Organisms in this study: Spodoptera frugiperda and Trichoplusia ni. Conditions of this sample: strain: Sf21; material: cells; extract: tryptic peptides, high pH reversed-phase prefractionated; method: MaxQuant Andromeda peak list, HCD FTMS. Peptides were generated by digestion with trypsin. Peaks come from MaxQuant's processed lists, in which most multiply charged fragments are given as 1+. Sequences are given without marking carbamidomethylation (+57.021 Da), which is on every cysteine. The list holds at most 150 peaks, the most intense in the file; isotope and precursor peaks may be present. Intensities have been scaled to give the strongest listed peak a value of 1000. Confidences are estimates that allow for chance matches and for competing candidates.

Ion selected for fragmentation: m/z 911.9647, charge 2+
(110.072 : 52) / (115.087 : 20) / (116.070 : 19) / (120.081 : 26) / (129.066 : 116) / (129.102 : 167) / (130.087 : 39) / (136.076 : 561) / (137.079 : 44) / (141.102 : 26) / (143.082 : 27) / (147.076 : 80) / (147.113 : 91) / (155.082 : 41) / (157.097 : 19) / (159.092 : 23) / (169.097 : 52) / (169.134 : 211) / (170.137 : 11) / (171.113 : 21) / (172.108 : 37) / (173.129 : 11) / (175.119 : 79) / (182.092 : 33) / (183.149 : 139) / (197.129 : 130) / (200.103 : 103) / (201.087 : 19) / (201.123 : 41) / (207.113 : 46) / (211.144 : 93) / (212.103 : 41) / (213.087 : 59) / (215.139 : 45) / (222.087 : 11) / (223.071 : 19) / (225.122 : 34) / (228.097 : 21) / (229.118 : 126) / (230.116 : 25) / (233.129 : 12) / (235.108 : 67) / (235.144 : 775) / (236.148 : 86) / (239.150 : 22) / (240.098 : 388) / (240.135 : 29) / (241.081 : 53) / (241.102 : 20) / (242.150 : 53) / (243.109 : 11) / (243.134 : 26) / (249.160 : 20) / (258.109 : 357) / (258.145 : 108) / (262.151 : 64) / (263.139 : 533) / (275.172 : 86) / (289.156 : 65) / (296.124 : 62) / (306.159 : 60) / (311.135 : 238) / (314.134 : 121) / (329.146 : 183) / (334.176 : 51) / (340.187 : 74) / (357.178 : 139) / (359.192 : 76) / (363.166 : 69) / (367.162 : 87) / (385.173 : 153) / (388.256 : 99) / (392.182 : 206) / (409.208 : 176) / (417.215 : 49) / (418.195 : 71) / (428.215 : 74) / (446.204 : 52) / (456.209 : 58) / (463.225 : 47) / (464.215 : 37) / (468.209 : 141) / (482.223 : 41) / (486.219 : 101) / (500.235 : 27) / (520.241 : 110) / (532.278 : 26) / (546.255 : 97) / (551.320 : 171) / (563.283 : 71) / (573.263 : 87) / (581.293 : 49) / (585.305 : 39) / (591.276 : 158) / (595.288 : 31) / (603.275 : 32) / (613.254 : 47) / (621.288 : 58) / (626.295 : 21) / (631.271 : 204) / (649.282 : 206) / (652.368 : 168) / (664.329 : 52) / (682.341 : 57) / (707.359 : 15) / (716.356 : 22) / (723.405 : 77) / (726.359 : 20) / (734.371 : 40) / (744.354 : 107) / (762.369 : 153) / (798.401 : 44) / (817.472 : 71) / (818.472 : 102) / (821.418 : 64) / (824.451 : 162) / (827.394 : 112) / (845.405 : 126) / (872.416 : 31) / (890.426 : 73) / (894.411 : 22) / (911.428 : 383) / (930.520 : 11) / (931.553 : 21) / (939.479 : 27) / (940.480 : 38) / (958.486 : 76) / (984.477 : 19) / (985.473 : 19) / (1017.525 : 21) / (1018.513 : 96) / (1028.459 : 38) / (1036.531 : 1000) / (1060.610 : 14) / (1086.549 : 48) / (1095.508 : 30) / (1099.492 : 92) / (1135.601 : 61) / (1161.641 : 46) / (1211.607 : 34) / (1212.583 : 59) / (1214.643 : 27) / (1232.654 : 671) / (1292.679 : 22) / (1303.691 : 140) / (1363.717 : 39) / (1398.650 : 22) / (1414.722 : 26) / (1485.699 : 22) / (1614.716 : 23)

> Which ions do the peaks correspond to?
147.113 -> y1 +K | 275.172 -> y2 +Q | 388.256 -> y3 +I | 551.320 -> y4 +Y | 652.368 -> y5 +T | 723.405 -> y6 +A | 824.451 -> y7 +T | 939.479 -> y8 +D | 1036.531 -> y9 +P | 1135.601 -> y10 +V | 1232.654 -> y11 +P | 1303.691 -> y12 +A | 263.139 -> b2 +YV | 392.182 -> b3 +E | 520.241 -> b4 +Q | 591.276 -> b5 +A | 129.102 -> y1-H2O | 130.087 -> y1-NH3 | 258.145 -> y2-NH3 | 1018.513 -> y9-H2O | 1214.643 -> y11-H2O | 1414.722 -> y13-NH3 | 573.263 -> b5-H2O | 235.144 -> a2 | 563.283 -> a5 | 141.102 -> int(AP-CO) | 169.097 -> int(AP) | 169.134 -> int(PV-CO) | 172.108 -> int(QA-CO) | 197.129 -> int(PV) | 200.103 -> int(QA) | 201.123 -> int(VE-CO) | 213.087 -> int(PD) | 229.118 -> int(VE) | 230.116 -> int(EQ-CO) | 240.098 -> int(EQ-H2O) | 242.150 -> int(IQ) | 258.109 -> int(EQ) | 296.124 -> int(PDT-H2O) | 311.135 -> int(EQA-H2O) | 314.134 -> int(PDT) | 329.146 -> int(EQA) | 357.178 -> int(VEQ) | 385.173 -> int(PDTA) | 409.208 -> int(PVPD) | 428.215 -> int(VEQA) | 486.219 -> int(PDTAT) | 581.293 -> int(PVPDTA) | 649.282 -> int(PDTATY) | 136.076 -> Y immonium | 137.079 -> Y immonium M+1 | 170.137 -> int(PV-CO) M+1 | 236.148 -> a2 M+1 | 241.102 -> int(EQ-H2O) M+1

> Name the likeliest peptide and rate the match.
1) YVEQAPVPDTATYIQK (firm)

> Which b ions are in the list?
b2, b3, b4 and b5.